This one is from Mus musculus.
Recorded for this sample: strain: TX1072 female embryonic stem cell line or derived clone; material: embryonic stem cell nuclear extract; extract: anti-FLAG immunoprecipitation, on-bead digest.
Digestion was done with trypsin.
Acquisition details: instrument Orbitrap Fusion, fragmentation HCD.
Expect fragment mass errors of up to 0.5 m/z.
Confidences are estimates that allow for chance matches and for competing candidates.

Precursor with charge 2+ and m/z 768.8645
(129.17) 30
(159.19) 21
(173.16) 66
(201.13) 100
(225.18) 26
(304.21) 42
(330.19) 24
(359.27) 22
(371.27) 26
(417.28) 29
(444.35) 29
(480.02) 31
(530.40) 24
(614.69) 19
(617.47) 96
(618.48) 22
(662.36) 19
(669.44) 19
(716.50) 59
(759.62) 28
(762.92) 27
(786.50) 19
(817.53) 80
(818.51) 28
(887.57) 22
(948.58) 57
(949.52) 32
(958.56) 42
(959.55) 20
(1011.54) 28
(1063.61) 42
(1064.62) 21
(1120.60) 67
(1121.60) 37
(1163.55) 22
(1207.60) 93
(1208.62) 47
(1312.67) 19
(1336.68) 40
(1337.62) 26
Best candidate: AEESGDMTVSLIRE - 0.99
Calculated mass: 1535.7137 Da; Intensity explained: 69%; Cleavages seen: 10 of 13; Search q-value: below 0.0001; Protein: Protein PIMREG (Pimreg, Q8BFY7); Residues: 218-231; Taxon: Mus musculus; Observed mass: 1535.714 Da; Stretches of unproven order: A1-E2, R13-E14
Fragment matches:
173.16  a2
201.13  b2
304.21  y2
330.19  b3
417.28  y3 or b4
530.40  y4
617.47  y5
618.48  y5 isotope
716.50  y6
817.53  y7
818.51  y7 isotope
948.58  y8
949.52  y8 isotope
1063.61  y9
1064.62  y9 isotope
1120.60  y10
1121.60  y10 isotope
1207.60  y11
1208.62  y11 isotope
1336.68  y12
1337.62  y12 isotope